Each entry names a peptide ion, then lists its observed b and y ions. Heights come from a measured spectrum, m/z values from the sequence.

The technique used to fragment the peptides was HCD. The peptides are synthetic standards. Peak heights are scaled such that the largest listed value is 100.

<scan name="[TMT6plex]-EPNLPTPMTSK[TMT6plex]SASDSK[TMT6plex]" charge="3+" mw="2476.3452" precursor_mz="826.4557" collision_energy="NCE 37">
<masses>359.213 376.276 456.266 463.308 570.308 578.335 634.367 665.367 683.393 684.890 736.404 750.411 780.445 798.937 823.436 827.966 849.461 881.493 897.987 954.529 1109.586 1180.694 1210.634 1267.726 1596.867 1794.967</masses>
<heights>100 30 11 56 56 6 4 12 25 4 10 2 4 14 19 2 2 7 9 2 2 2 2 4 5 2</heights>
<ann>"b1" "y1" "b2" "y2" "b3" "y3" "y8++" "y4" "b4" "y9++" "y5" "y10++" "b5" "y11++" "y6" "b11++" "y12++" "b6" "y13++" "y14++" "b8" "y7" "b9" "y8" "y11" "y13"</ann>
</scan>

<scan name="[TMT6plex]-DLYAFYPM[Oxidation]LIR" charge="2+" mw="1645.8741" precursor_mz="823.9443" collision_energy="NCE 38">
<masses>175.119 288.203 345.197 401.287 458.281 621.345 645.375 692.382 839.450 1002.513 1099.566</masses>
<heights>48 6 100 11 42 30 2 39 42 24 1</heights>
<ann>"y1" "y2" "b1" "y3" "b2" "b3" "y5" "b4" "b5" "b6" "b7"</ann>
</scan>

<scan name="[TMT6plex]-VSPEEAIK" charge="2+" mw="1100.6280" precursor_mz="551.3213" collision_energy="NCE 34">
<masses>147.113 260.197 331.234 416.271 642.366 771.409 842.446 955.530</masses>
<heights>53 14 11 8 28 62 100 35</heights>
<ann>"y1" "y2" "y3" "b2" "b4" "b5" "b6" "b7"</ann>
</scan>

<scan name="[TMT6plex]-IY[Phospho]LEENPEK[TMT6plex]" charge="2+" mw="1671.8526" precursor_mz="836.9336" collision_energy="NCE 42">
<masses>343.254 376.276 505.318 586.284 602.371 699.368 716.414 828.411 845.457 957.453 974.499 1071.496 1087.583 1168.549 1297.591</masses>
<heights>87 100 11 56 100 33 24 34 10 18 12 22 5 2 2</heights>
<ann>"b1" "y1" "y2" "b2" "y3" "b3" "y4" "b4" "y5" "b5" "y6" "b6" "y7" "b7" "b8"</ann>
</scan>

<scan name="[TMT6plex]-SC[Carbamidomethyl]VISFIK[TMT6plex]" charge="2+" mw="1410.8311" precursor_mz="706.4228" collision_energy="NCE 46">
<masses>317.202 376.276 477.233 489.360 576.301 636.428 689.385 723.460 776.417 836.544 923.486</masses>
<heights>42 42 100 17 54 7 29 12 22 3 3</heights>
<ann>"b1" "y1" "b2" "y2" "b3" "y3" "b4" "y4" "b5" "y5" "b6"</ann>
</scan>

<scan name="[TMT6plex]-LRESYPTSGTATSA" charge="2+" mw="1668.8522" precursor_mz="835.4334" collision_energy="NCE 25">
<masses>177.087 278.135 507.241 582.317 610.827 628.398 661.351 696.870 747.393 790.910 792.373 878.493 1076.594 1321.695 1392.732</masses>
<heights>9 13 3 4 8 4 33 69 100 62 29 27 7 7 7</heights>
<ann>"y2" "y3" "y6" "b8++" "b9++" "b3" "b10++" "b11++" "b12++" "b13++" "y9" "b5" "b7" "b10" "b11"</ann>
</scan>

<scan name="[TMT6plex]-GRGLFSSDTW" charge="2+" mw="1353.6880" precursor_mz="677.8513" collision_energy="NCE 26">
<masses>205.097 306.145 380.737 424.253 443.293 467.769 525.282 575.806 613.398 760.467 934.531 1049.558 1150.605</masses>
<heights>6 5 2 2 1 1 100 24 2 1 1 8 4</heights>
<ann>"y1" "y2" "b5++" "b6++" "b2" "b7++" "b8++" "b9++" "b4" "b5" "b7" "b8" "b9"</ann>
</scan>

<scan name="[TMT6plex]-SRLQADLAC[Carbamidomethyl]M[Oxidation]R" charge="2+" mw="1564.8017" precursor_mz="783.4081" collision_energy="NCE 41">
<masses>175.119 317.202 450.759 473.303 507.301 542.819 586.387 622.835 666.306 714.446 785.483 900.510 1013.594 1084.631 1244.662</masses>
<heights>81 9 63 16 14 20 5 15 5 4 8 100 10 17 3</heights>
<ann>"y1" "b1" "b6++" "b2" "b7++" "b8++" "b3" "b9++" "y5" "b4" "b5" "b6" "b7" "b8" "b9"</ann>
</scan>

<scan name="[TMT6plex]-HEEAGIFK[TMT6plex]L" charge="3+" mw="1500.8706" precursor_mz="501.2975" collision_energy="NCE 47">
<masses>132.102 184.118 248.639 313.161 348.679 367.229 377.190 489.360 496.272 625.314 636.428 696.351 753.373 806.534 866.457</masses>
<heights>6 13 26 38 12 100 7 47 57 51 35 24 37 3 1</heights>
<ann>"y1" "b1++" "b2++" "b3++" "b4++" "b1" "b5++" "y2" "b2" "b3" "y3" "b4" "b5" "y5" "b6"</ann>
</scan>

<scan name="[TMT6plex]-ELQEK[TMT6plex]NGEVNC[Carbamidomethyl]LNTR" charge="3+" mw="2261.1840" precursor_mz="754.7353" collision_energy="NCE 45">
<masses>175.119 276.167 359.213 390.210 472.297 503.294 543.832 600.355 600.853 629.364 663.324 693.885 729.398 743.419 777.367 800.441 876.436 1005.478 1044.543 1062.500 1176.543</masses>
<heights>49 11 100 10 38 12 9 35 10 12 10 30 25 6 10 7 14 3 3 8 4</heights>
<ann>"y1" "y2" "b1" "y3" "b2" "y4" "b5++" "b3" "b6++" "b7++" "y5" "b8++" "b4" "b9++" "y6" "b10++" "y7" "y8" "b14++" "y9" "y10"</ann>
</scan>

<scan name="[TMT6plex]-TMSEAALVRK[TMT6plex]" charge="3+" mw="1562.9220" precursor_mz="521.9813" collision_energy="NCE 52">
<masses>266.692 316.226 331.218 376.276 443.805 462.258 532.377 549.290 551.843 678.333 744.529 749.370 815.566 820.407 886.604 933.491 1102.678</masses>
<heights>2 2 56 94 7 45 3 47 2 100 2 62 2 31 4 6 3</heights>
<ann>"y2++" "y3++" "b1" "y1" "y6++" "b2" "y2" "b3" "y8++" "b4" "y4" "b5" "y5" "b6" "y6" "b7" "y8"</ann>
</scan>

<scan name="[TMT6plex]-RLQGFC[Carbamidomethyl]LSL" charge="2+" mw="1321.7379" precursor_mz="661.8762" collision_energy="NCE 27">
<masses>132.102 219.134 332.218 342.721 386.271 416.256 492.249 496.271 499.355 552.813 596.329 627.414 684.435 831.504 937.481 991.534 1104.619 1191.651</masses>
<heights>4 22 3 1 4 6 3 34 2 72 100 5 2 4 2 3 5 1</heights>
<ann>"y1" "y2" "y3" "b4++" "b1" "b5++" "y4" "b6++" "b2" "b7++" "b8++" "b3" "b4" "b5" "y8" "b6" "b7" "b8"</ann>
</scan>